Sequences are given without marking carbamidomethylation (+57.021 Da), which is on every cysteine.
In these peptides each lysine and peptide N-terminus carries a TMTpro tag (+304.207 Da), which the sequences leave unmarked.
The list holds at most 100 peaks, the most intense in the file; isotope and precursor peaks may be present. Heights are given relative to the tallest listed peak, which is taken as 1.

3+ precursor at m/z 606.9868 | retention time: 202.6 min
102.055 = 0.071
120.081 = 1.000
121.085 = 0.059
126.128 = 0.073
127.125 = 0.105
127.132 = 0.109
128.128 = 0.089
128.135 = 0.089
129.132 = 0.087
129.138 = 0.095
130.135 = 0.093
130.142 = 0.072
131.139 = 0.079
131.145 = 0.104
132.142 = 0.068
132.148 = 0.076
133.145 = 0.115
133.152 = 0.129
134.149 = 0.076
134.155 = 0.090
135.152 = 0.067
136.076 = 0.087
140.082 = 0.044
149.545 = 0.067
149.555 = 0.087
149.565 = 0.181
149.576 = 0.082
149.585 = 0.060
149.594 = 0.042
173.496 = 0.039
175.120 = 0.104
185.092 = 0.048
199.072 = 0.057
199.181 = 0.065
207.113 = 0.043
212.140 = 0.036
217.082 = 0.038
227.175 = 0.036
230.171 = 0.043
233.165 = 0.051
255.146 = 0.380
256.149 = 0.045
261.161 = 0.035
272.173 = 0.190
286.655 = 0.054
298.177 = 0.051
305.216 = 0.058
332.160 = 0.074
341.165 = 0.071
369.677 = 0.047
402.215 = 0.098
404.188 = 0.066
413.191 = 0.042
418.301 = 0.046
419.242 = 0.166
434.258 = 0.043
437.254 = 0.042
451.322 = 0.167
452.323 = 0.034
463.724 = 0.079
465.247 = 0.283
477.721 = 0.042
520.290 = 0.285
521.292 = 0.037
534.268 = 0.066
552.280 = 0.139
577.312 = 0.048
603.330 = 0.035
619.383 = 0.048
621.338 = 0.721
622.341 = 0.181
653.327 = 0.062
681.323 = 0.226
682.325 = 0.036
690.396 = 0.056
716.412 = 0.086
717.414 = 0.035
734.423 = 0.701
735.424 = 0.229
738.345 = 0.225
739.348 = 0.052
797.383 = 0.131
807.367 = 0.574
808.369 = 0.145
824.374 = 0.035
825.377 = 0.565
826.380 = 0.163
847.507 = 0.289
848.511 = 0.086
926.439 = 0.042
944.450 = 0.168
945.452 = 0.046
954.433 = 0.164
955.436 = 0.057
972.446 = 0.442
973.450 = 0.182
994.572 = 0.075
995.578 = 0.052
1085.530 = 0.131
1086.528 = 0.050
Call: CSEGSFLLTTFPR
Probability: 0.99
Formula: C75[13C]7H128N18[15N]2O24S | Calculated mass: 1817.9307 Da | Precursor error: +4.3 ppm | Species: Mus musculus | Observed mass: 1817.939 Da
Ions assigned: immonium E 102.055 | immonium F 120.081 | immonium F M+1 121.085 | reporter 126.128 | reporter 127.125 | reporter 127.132 | reporter 128.128 | reporter 128.135 | reporter 129.132 | reporter 129.138 | reporter 130.135 | reporter 130.142 | reporter 131.139 | reporter 131.145 | reporter 132.142 | reporter 132.148 | reporter 133.145 | reporter 133.152 | reporter 134.149 | reporter 134.155 | reporter 135.152 | y1 175.120 | internal-SE-18 199.072 | internal-LL-28 199.181 | internal-SE 217.082 | internal-LL 227.175 | internal-FL-28 233.165 | y2-17 255.146 | y2-17 M+1 256.149 | internal-FL 261.161 | y2 272.173 | tag ion 305.216 | y3-17 402.215 | y3 419.242 | a1 437.254 | b1 465.247 | y4 520.290 | y4 M+1 521.292 | b2-18 534.268 | b2 552.280 | y5-18 603.330 | y5 621.338 | y5 M+1 622.341 | a3 653.327 | b3 681.323 | b3 M+1 682.325 | y6-18 716.412 | y6-18 M+1 717.414 | y6 734.423 | y6 M+1 735.424 | b4 738.345 | b4 M+1 739.348 | a5 797.383 | b5-18 807.367 | b5-18 M+1 808.369 | b5 825.377 | b5 M+1 826.380 | y7 847.507 | y7 M+1 848.511 | a6 944.450 | a6 M+1 945.452 | b6-18 954.433 | b6-18 M+1 955.436 | b6 972.446 | b6 M+1 973.450 | y8 994.572 | y8 M+1 995.578 | b7 1085.530 | b7 M+1 1086.528

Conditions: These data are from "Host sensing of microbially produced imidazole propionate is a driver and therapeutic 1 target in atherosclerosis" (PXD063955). In terms of species, the sample is from Mus musculus. Digest: trypsin. Setup: Orbitrap Fusion, HCD.